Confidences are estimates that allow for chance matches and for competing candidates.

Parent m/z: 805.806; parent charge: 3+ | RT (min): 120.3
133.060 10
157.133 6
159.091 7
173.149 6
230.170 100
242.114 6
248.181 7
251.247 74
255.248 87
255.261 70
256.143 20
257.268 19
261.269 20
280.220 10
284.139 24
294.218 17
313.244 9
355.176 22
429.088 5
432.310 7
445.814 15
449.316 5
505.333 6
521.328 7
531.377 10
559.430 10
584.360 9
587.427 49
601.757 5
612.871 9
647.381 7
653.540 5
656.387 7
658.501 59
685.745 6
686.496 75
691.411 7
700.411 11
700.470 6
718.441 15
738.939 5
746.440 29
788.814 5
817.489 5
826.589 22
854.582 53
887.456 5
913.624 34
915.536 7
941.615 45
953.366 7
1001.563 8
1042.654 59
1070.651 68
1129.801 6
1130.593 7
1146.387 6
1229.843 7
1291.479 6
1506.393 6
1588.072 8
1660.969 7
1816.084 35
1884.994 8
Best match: [TMT6plex]-K[TMT6plex]VPASEPGSFK[TMT6plex]PWALN (confidence 0.99)
PTMs: a TMT 6/10/11-plex tag on the N-terminus, a TMT 6/10/11-plex tag on K1 and a TMT 6/10/11-plex tag on K11
Calculated monoisotopic mass: 2414.3931 Da
Bonds covered: 10 of 15
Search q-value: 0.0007
Order not shown by the fragments: P3-A4, F10-K11, P12-L15
Assignments: 133.060 y1, 159.091 imm(W), 230.170 intact tag, 242.114 int PGS, 294.218 b1++, 355.176 int PWA, 559.430 a1, 584.360 b7++, 587.427 b1, 612.871 b8++, 647.381 b9-H2O++, 656.387 b9++, 658.501 a2, 686.496 b2, 746.440 int PGSFK[TMT6plex], 826.589 a4, 854.582 b4, 913.624 a5, 941.615 b5, 1070.651 b6, 1816.084 b11

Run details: Source species: Cyprinodon variegatus. Experimental condition: run type: fraction series; material: liver; sex: male; TMT mix: 5 ethinyl estradiol 100 ng/L pools and 5 solvent control (DMSO) pools; time: 7 days exposure. Protease used: trypsin. Spectrometer: LTQ Orbitrap Elite.